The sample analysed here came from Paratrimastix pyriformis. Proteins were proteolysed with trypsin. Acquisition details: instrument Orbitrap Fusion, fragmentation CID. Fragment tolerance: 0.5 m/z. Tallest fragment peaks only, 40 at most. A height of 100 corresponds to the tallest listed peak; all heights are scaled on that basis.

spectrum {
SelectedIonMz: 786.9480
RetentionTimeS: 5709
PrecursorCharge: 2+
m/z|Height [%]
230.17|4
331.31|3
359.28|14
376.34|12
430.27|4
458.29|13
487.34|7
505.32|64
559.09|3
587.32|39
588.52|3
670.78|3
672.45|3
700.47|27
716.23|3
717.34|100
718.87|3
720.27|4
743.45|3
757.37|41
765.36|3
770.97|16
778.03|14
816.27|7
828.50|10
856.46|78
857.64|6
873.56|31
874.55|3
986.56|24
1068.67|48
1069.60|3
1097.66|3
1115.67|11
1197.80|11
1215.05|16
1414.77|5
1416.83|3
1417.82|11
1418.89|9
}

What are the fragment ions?
y1 = 376.34, y2 = 505.32, y4 = 717.34, y6 = 873.56, y7 = 986.56, y8 = 1115.67, b1 = 359.28, b2 = 458.29, b3 = 587.32, b4 = 700.47, b5 = 757.37, b6 = 856.46, b8 = 1068.67, b9 = 1197.80, y2-H2O = 487.34, y8-H2O = 1097.66, a1 = 331.31, a2 = 430.27, a4 = 672.45, a6 = 828.50, p-H2O^2 = 778.03, b3+i = 588.52, b6+i = 857.64, y6+i = 874.55, b8+i = 1069.60

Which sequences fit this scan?
(+229.16)-EVELGVPDEK(+229.16) 0.99

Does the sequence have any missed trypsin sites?
There are none.

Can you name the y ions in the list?
y1, y2, y4, y6, y7 and y8.

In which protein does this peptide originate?
Ribosome biogenesis ATPase RIX7 (PAPYR_3578, A0ABQ8US64), residues 321 to 330.